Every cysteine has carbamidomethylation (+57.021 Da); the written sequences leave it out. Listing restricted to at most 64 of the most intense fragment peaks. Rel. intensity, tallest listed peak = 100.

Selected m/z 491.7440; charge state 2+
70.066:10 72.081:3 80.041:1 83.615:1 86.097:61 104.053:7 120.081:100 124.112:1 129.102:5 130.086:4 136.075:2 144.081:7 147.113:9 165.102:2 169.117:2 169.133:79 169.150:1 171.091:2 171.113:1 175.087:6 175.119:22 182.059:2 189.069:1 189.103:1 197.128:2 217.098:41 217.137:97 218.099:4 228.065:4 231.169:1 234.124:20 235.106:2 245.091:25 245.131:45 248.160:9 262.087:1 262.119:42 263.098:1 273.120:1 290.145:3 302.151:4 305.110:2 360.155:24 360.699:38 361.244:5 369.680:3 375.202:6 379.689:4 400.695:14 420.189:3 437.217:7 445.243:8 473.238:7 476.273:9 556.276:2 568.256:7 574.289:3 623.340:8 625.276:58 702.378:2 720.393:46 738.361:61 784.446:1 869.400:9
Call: LMIGMFDR (prob. 0.99)
Molecular formula: C43H71N11O11S2
Error: -4.2 ppm
Matched intensity: 51%
Source protein: Programmed cell death protein 6 (PSYICH_LOCUS5085, A0A9P0CQK9)
Location: 53-60
Taxon: Psylliodes chrysocephalus
Order not fixed by the main ion series: none
Identified fragments: y1 at 175.119, y2 at 290.145, y3 at 437.217, y4 at 568.256, y5 at 625.276, y6 at 738.361, y6 2+ at 369.680, y7 at 869.400, b2 at 245.131, y2-NH3 at 273.120, y3-NH3 at 420.189, a2 at 217.137, internal-IG at 171.113, internal-GM at 189.069, internal-MIG at 302.151, imm. L/I at 86.097, imm. M at 104.053, imm. F at 120.081

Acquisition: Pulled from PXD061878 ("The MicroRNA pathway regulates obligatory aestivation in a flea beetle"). This sample is of Psylliodes chrysocephalus origin. The sample: material: whole body, adult females (pool of 4). The protein sample was treated with trypsin for digestion. Instrument: Q Exactive; fragmentation: HCD.